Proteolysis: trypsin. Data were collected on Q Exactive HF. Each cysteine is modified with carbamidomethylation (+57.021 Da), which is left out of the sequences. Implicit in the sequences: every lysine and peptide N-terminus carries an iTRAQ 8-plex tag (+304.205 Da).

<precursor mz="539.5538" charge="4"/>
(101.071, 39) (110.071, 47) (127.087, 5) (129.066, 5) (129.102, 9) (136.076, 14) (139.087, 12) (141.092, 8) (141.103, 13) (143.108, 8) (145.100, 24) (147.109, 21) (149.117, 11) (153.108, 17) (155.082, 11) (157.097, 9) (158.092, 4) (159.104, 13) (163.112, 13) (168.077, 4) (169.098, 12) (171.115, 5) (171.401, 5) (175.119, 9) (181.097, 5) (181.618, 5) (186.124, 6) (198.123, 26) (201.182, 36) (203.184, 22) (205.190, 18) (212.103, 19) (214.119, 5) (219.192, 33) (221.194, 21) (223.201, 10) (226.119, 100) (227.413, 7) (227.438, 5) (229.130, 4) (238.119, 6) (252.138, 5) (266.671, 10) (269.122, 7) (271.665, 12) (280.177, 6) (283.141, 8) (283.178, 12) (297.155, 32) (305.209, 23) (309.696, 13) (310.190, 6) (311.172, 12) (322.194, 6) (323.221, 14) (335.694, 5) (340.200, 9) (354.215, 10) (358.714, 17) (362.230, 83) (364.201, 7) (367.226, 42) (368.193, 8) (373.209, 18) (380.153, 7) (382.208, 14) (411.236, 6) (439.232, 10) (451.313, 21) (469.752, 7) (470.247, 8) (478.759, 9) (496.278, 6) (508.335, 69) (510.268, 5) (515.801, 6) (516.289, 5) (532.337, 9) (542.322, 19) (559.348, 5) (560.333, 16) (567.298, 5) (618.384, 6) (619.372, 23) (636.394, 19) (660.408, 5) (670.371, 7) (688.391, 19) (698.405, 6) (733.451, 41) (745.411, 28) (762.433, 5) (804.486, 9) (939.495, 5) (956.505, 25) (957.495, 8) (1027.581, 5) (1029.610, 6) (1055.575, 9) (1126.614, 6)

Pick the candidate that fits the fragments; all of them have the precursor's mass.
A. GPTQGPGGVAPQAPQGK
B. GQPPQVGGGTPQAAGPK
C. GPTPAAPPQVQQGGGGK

GPTQGPGGVAPQAPQGK, listed as A.

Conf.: almost certain
Fragment ions:
b1	362.23
y2	508.34
y4++	367.23
y4	733.45
imm Q	101.07
APQ internal	297.16
b5	745.41
b8	956.51
y3-NH3	619.37
whole tag	305.21
y1	451.31
b4	688.39
b3-H2O	542.32
y3	636.39
GPG internal	212.10
y4-NH3++	358.71
b3	560.33
PGGVA internal	382.21
PGGV internal	311.17
a3	532.34
y5	804.49
b9	1055.58
QGP internal	283.14
APQA internal	368.19
GPGG internal	269.12
b4-H2O	670.37
b10	1126.61
y7	1029.61
y3-H2O	618.38
y3-NH3++	310.19
a9	1027.58
b8-NH3	939.50
GGV internal	214.12